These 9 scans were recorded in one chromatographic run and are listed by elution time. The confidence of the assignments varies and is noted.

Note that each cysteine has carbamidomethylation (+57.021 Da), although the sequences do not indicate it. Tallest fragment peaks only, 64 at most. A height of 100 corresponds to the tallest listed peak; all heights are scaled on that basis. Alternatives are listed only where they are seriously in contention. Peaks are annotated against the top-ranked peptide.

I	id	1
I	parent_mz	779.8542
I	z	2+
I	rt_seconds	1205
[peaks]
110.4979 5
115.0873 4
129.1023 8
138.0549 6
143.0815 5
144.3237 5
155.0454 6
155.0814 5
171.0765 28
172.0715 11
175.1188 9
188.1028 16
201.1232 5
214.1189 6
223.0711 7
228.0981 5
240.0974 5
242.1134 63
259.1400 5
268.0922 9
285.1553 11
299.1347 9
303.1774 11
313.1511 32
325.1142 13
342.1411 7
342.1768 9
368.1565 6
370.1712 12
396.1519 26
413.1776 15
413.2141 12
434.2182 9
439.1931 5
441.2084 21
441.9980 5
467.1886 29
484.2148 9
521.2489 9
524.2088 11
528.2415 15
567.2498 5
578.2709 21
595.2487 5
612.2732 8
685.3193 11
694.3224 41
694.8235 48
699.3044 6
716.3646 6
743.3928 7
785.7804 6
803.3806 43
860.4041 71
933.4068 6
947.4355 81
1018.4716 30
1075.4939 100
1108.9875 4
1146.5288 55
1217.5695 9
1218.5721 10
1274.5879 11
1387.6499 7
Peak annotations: none made
Likeliest peptide: no reliable match
Observed mass: 1557.694 Da

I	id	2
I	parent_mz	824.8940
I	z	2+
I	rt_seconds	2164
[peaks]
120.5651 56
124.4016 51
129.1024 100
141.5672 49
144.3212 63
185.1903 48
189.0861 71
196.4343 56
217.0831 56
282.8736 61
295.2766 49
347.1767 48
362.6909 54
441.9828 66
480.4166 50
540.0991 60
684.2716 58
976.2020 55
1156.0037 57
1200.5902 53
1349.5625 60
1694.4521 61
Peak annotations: none made
Likeliest peptide: not identified
Observed mass: 1647.773 Da

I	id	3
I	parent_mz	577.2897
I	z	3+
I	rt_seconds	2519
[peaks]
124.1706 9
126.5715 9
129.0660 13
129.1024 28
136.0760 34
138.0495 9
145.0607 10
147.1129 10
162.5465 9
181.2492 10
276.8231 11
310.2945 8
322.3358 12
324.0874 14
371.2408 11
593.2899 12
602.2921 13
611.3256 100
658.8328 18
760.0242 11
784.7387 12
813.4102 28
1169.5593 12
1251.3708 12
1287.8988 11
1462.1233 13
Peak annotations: none made
Likeliest peptide: no confident match
Observed mass: 1728.847 Da

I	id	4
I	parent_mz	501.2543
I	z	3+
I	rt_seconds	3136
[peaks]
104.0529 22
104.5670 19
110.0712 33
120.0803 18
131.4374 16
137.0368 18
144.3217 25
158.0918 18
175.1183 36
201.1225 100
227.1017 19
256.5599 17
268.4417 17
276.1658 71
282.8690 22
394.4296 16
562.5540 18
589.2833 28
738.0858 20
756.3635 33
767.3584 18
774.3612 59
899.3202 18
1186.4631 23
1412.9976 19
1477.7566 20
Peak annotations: none made
Likeliest peptide: unassigned
Observed mass: 1500.741 Da

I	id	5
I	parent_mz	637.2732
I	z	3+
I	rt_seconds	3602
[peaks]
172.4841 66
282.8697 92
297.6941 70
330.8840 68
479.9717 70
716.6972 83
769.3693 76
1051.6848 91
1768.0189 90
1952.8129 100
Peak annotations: none made
Likeliest peptide: unidentified
Observed mass: 1908.798 Da

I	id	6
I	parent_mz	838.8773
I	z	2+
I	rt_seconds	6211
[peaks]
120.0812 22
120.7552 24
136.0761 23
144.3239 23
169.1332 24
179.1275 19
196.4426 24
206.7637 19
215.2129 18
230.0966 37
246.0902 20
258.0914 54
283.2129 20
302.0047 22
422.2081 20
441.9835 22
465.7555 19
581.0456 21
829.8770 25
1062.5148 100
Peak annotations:
422.2081  y4
1062.5148  y10
829.8770  p-18^2
Likeliest peptide: EDPCLPDDSLLSMGK [0.60]; anything else [0.40]
Observed mass: 1675.740 Da

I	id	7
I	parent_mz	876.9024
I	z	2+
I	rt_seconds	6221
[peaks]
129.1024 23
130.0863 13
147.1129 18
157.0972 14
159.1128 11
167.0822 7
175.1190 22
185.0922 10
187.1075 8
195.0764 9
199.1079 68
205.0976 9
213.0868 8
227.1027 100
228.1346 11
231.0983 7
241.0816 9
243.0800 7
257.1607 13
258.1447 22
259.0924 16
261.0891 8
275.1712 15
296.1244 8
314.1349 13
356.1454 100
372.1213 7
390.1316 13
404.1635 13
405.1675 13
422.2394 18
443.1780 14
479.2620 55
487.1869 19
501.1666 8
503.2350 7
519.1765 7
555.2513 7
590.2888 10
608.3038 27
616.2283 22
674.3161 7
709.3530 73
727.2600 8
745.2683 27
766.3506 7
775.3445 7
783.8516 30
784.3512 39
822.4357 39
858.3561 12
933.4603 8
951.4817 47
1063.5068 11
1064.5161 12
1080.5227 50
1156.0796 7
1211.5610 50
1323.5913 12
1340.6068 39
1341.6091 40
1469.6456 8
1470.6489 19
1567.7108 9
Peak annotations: none made
Likeliest peptide: unassigned
Observed mass: 1751.790 Da

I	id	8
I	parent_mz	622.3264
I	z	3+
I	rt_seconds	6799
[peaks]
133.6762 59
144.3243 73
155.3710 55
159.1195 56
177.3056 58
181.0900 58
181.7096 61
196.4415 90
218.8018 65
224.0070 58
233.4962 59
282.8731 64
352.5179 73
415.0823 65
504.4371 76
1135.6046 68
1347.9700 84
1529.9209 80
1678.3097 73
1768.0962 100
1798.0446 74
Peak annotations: none made
Likeliest peptide: no peptide assigned
Observed mass: 1863.957 Da

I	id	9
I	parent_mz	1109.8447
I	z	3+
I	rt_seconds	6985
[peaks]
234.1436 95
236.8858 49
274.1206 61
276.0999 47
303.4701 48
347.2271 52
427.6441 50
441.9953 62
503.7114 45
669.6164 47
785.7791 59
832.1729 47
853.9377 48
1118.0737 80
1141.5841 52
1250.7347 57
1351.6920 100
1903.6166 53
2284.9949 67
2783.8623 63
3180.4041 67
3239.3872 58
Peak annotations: none made
Likeliest peptide: unknown
Observed mass: 3326.512 Da

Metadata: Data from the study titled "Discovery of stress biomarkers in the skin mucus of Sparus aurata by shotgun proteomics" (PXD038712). The sample was prepared from Sparus aurata. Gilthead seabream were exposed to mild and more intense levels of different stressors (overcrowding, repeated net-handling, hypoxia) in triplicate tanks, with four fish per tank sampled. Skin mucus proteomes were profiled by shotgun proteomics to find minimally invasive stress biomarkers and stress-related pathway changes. Experimental condition: material: skin mucus; treatment: hypoxia. The digest was prepared with trypsin. The data come from Q Exactive.